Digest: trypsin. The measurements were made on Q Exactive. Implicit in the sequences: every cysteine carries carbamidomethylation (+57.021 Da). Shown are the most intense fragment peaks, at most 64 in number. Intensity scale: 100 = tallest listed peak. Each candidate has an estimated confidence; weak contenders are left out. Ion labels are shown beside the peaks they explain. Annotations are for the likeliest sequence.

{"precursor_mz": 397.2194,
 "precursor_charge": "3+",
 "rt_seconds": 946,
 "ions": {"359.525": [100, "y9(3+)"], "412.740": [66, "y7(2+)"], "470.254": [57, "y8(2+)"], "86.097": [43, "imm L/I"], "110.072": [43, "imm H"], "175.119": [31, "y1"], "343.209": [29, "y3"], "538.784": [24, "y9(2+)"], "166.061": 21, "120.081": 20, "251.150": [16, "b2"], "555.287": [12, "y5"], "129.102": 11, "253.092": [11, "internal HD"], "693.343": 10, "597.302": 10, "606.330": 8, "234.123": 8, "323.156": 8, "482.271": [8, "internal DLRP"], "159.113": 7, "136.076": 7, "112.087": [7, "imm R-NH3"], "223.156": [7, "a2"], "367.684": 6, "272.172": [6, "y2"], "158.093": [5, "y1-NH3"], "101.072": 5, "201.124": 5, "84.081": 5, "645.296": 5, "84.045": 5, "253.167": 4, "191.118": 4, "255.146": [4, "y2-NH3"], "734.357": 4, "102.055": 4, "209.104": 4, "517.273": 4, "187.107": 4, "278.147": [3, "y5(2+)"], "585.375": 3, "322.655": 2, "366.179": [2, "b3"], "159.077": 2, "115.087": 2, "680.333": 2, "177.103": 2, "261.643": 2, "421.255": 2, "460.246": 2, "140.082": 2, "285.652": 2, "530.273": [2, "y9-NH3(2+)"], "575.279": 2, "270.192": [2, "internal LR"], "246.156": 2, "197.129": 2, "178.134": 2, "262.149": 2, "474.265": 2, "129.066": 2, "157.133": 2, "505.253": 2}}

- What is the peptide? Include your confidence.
  1. IHDLRPDAPR	secure, 99%